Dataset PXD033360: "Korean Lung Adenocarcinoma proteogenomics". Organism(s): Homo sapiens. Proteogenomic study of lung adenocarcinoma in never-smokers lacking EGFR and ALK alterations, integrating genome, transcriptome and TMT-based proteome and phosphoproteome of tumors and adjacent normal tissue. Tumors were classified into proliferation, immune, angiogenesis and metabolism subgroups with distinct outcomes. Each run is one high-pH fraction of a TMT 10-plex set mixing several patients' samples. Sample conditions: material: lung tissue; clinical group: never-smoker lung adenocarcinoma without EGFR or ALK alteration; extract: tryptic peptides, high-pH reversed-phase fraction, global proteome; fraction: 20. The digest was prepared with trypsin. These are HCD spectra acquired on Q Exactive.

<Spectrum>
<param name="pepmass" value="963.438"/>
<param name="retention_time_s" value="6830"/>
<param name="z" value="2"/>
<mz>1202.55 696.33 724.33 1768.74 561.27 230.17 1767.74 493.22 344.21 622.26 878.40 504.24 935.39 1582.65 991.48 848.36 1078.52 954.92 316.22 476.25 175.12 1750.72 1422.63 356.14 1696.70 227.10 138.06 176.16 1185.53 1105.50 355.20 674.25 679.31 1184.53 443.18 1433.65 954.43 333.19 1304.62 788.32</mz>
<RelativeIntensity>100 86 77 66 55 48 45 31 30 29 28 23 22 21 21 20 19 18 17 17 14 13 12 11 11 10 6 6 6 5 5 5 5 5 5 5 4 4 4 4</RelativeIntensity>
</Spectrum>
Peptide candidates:
1. [TMT6plex]-NC[Carbamidomethyl]GYPGISPEEC[Carbamidomethyl]ASR [very high, 99%]
Modified residues: a TMT 6/10/11-plex tag on the N-terminus, carbamidomethylation on C2 and carbamidomethylation on C12
Chemical formula: C76[13C]4H125N22[15N]O28S2
Theoretical neutral mass: 1924.8610 Da
Share of listed intensity explained: 83%
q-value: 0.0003
Source protein: Trefoil factor 2 (TFF2, Q03403)
Protein positions: 90-104
Taxon: Homo sapiens
Precursor neutral mass: 1924.861 Da
Order not fixed by the main ion series: P9-E10, A13-S14
Peak assignments:
175.12,y1+ +R
333.19,y3+ +AS
493.22,y4+ +C[Carbamidomethyl]
622.26,y5+ +E
848.36,y7+ +PE
935.39,y8+ +S
1105.50,y10+ +GI
1202.55,y11+ +P
1422.63,y13+ +GY
1582.65,y14+ +C[Carbamidomethyl]
344.21,b1+ +[TMT6plex]-N
504.24,b2+ +C[Carbamidomethyl]
561.27,b3+ +G
724.33,b4+ +Y
878.40,b6+ +PG
991.48,b7+ +I
1078.52,b8+ +S
1304.62,b10+ +PE
1433.65,b11+ +E
1184.53,y11-H2O+
1185.53,y11-NH3+
316.22,a1+
476.25,a2+
696.33,a4+
954.43,p-H2O++
954.92,p-NH3++
227.10,int. PE
355.20,int. PGIS
356.14,int. PEE
443.18,int. SPEE
674.25,int. PEEC[Carbamidomethyl]AS
230.17,cleaved tag